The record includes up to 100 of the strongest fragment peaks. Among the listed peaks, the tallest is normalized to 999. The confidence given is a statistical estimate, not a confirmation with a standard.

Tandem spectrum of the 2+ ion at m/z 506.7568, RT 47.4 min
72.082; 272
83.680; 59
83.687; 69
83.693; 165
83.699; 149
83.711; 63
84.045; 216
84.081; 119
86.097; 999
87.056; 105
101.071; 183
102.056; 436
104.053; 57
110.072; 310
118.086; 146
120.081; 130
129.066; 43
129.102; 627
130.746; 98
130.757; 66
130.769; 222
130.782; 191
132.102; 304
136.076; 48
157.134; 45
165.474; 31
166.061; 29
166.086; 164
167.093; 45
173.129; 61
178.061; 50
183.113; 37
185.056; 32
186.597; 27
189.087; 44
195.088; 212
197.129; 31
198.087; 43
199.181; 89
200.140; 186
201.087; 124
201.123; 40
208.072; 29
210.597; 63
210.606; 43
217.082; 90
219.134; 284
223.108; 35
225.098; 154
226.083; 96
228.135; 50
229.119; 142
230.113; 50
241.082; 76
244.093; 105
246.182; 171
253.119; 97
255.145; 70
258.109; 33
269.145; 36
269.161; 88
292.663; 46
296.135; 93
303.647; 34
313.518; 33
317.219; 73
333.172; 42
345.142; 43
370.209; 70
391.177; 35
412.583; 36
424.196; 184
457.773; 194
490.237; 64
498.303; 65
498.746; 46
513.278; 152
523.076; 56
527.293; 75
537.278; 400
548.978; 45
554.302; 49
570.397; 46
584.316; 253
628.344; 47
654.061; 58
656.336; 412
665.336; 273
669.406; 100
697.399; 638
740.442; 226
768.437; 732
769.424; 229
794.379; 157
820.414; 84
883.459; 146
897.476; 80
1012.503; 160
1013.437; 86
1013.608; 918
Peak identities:
86.10	imm. L/I
102.06	imm. E
537.28	b6
110.07	imm. H
132.10	y1
219.13	y2
665.34	b7
84.05	imm. E-H2O
424.20	b5
101.07	imm. Q
1012.50	prec
794.38	b8
225.10	b2
296.14	b3
370.21	internal-GALQ
345.14	internal-QES
333.17	b7^2+
201.12	y2-H2O
269.15	b6^2+
Proposed peptide: SHAGALQESL
Probability: 99%
Mods: none | Monoisotopic mass: 1011.4985 Da | Organism: Homo sapiens | Precursor neutral mass: 1011.499 Da
Looks chimeric with: RLQDAIAKV/2 at m/z 507.31, with y1 118.09, y2 246.18, y3 317.22, b4 513.28, b5 584.32, b6 697.40, b7 768.44

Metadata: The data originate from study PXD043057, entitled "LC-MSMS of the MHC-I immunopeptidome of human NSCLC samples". Sample: Homo sapiens. The sample: material: lung tumor tissue; clinical group: non-small cell lung carcinoma; extract: MHC class I immunoprecipitation (W6/32), eluted peptides. Digestion: none; peptides measured without protease treatment. Which instrument? orbitrap.